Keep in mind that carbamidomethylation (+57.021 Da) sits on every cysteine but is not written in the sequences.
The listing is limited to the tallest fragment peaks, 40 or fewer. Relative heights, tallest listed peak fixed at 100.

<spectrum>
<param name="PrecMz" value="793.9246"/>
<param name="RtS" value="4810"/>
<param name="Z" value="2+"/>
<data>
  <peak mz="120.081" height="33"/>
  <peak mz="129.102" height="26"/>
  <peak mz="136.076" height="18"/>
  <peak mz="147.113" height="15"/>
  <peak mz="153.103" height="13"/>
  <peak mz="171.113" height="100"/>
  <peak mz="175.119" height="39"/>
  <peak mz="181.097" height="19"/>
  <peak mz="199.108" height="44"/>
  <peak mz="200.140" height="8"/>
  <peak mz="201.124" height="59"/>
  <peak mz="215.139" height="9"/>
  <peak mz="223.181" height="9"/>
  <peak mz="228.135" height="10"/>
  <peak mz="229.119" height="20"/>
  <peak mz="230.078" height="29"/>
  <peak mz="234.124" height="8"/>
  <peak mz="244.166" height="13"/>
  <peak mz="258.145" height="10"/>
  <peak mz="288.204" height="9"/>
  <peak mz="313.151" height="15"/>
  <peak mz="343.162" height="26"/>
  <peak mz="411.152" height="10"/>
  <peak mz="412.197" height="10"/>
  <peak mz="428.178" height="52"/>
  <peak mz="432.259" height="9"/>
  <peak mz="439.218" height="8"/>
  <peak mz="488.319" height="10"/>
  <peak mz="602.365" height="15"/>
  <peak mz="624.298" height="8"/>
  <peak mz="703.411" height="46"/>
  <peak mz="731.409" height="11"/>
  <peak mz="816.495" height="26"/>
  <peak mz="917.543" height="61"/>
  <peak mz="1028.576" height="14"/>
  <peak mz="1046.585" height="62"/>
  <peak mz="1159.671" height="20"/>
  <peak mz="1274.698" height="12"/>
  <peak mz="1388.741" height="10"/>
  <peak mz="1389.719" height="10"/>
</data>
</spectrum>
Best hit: [Acetyl]-GVNDLETLTNSLLR (more likely than not)
Identified fragments:
171.11 → a2
1046.59 → y9
917.54 → y8
201.12 → int(SL)
428.18 → b4
703.41 → y6
199.11 → b2
175.12 → y1
230.08 → int(ND)
343.16 → int(NDL)
816.50 → y7
1159.67 → y10
229.12 → int(DL)
181.10 → b2-H2O
602.37 → y5
313.15 → b3
1028.58 → y9-H2O
1274.70 → y11
1388.74 → y12
488.32 → y4
411.15 → b4-NH3
215.14 → int(TL)
288.20 → y2

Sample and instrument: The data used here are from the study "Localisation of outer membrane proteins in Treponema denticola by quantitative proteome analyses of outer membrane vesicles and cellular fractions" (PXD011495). Biological source: Treponema denticola ATCC 35405. Conditions of this sample: strain: ATCC 35405. The sample was digested using trypsin. MS instrument: Q Exactive | fragmentation: HCD.